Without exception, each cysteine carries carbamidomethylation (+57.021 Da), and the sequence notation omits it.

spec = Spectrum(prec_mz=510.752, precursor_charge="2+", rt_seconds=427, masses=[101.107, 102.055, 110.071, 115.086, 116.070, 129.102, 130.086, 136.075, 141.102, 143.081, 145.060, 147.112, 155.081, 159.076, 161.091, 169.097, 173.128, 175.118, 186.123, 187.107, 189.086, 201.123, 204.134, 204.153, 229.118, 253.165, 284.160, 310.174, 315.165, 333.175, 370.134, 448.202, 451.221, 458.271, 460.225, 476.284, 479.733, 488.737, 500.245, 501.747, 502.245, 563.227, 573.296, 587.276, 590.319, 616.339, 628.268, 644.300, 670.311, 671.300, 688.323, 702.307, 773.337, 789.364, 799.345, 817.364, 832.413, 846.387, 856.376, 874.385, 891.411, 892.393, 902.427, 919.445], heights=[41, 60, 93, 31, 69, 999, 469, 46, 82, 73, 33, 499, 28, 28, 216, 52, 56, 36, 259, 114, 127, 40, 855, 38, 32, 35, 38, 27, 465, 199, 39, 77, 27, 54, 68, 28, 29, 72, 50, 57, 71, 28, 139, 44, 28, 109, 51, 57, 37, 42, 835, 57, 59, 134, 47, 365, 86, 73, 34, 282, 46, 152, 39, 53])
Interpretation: TSLRDDEGK
Estimated probability: 99%
Monoisotopic mass: 1019.4884 Da; Cleavages seen: 7 of 8; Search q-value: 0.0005; Stretches of unproven order: L3-R4
Ion assignments:
imm K: 101.107
imm E: 102.055
y1-H2O: 129.102
y1-NH3: 130.086
y1: 147.112
a2: 161.091
int. SL-CO: 173.128
y2-H2O: 186.123
y2-NH3: 187.107
b2: 189.086
int. SL: 201.123
y2: 204.134
b3-H2O: 284.160
y3-H2O: 315.165
y3: 333.175
y4: 448.202
y8-H2O++: 451.221
b4: 458.271
y8++: 460.225
int. LRDD: 500.245
precursor-H2O++: 501.747
precursor-H2O++ 13C: 502.245
y5: 563.227
b5: 573.296
b6-H2O: 670.311
b6-NH3: 671.300
b6: 688.323
y6-NH3: 702.307
b7: 817.364
y7: 832.413
a8: 846.387
b8-H2O: 856.376
b8: 874.385
y8: 919.445

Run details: The protease here was trypsin. Mass spectrometer: Q Exactive. Fragmentation method: HCD.